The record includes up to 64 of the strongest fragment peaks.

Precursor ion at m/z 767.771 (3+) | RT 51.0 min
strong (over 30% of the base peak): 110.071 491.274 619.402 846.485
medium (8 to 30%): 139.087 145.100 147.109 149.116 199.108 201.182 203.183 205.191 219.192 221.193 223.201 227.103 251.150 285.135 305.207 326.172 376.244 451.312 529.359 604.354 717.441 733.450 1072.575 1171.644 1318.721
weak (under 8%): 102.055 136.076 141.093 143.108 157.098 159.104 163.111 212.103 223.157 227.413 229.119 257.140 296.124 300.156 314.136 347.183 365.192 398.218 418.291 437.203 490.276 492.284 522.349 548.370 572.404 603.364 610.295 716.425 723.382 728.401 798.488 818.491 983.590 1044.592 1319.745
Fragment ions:
* 110.071 = immonium H
* 846.485 = b(5)
* 491.274 = b(2)
* 619.402 = y(3)
* 451.312 = y(1)
* 604.354 = b(3)
* 717.441 = b(4)
* 1072.575 = b(7)
* 227.103 = EP internal
* 733.450 = y(4)
* 1171.644 = b(8)
* 376.244 = b(1)
* 1318.721 = b(9)
* 199.108 = EP-CO internal
* 326.172 = PEV internal
* 251.150 = HL internal
* 285.135 = FH internal
* 728.401 = b(10)²⁺
* 257.140 = FH-CO internal
* 102.055 = immonium E
* 522.349 = y(2)
* 716.425 = y(4)-NH3
* 365.192 = HLN internal
* 229.119 = DL internal
* 818.491 = a(5)
* 610.295 = PEVFH internal
* 983.590 = y(6)
* 398.218 = FHL internal
* 723.382 = PEVFHL internal
* 212.103 = NP internal
Candidates:
- [iTRAQ8plex]-ADLLEPEVFHLNPAK[iTRAQ8plex] (prob. 99%)
Molecular formula: C92[13C]14H169N25[15N]2O29; Calculated mass: 2300.2990 Da; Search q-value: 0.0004; Residues whose order the peaks leave open: P6-E7

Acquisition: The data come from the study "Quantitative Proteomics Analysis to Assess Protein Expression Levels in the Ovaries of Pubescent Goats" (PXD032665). Taxonomy: Capra hircus. Sample details: strain: Anhui white goat; material: ovary; itraq mix: prepubertal and pubertal ovaries. The sample was digested using trypsin. What were the spectra measured on? Q Exactive HF.